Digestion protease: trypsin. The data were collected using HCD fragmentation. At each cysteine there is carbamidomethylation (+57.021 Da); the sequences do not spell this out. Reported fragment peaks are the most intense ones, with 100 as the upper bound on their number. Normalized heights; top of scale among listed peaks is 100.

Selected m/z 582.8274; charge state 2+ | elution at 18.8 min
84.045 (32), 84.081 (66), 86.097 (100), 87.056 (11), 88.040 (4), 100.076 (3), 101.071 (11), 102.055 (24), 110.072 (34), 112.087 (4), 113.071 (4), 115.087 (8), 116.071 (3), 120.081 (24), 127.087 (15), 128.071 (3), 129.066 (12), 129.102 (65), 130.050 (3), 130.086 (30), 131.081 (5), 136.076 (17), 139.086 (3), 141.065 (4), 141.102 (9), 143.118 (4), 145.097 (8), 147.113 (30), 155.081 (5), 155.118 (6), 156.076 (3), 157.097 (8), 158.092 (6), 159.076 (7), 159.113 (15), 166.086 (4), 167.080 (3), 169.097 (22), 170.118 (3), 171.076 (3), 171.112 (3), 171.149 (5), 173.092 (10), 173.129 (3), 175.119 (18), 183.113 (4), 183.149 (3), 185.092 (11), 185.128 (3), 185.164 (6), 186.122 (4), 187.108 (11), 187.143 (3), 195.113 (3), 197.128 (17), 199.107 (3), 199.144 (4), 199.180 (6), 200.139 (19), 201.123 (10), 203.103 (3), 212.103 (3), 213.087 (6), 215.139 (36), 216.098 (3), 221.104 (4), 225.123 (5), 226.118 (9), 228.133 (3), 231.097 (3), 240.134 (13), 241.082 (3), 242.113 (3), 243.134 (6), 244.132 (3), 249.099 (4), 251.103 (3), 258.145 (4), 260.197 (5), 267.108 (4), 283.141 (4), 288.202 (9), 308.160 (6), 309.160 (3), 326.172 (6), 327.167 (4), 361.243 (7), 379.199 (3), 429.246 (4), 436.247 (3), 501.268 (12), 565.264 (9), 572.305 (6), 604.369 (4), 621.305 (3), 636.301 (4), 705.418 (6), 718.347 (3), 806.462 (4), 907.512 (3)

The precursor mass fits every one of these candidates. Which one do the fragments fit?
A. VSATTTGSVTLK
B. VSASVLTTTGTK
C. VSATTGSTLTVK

A

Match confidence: firm
Explained peaks: immonium K-NH3 84.081 | immonium L/I 86.097 | y1-H2O 129.102 | y1-NH3 130.086 | y1 147.113 | a2 159.113 | b2-H2O 169.097 | b2 187.108 | b3-H2O 240.134 | b3 258.145 | y2 260.197 | y3 361.243 | y6 604.369 | y7 705.418 | y8 806.462 | y9 907.512